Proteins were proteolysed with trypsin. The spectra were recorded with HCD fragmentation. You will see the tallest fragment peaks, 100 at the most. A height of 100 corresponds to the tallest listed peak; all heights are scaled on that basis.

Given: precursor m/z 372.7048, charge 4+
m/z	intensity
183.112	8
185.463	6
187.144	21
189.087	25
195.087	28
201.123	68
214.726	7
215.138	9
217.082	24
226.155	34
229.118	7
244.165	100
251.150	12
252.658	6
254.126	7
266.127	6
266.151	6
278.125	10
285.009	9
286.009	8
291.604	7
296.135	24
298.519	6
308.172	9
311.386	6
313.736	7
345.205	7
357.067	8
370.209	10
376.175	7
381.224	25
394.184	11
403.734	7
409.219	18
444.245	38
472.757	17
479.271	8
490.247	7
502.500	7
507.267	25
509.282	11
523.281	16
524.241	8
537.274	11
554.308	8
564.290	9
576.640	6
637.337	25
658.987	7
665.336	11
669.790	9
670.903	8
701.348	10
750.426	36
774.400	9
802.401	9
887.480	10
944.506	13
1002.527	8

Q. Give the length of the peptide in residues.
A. A total of 13 residues.

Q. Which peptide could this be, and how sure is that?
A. ITDLTGHLQQHPK
Confidence: 0.99
Other candidates: -

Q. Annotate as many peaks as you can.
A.
- y2, 244.165
- y3, 381.224
- y4, 509.282
- y5, 637.337
- y6, 750.426
- y7, 887.480
- y7++, 444.245
- y8, 944.506
- y8++, 472.757
- y9++, 523.281
- b2, 215.138
- y2-H2O, 226.155
- a2, 187.144
- internal TGH-H2O, 278.125
- internal TGH, 296.135
- internal GHL, 308.172
- internal LQQ, 370.209
- internal QQH, 394.184
- internal LTGH, 409.219
- internal HLQQ, 507.267

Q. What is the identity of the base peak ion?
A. The peak at m/z 244.165 is the ion y2, which here means the last 2 residues (PK), charge 1+.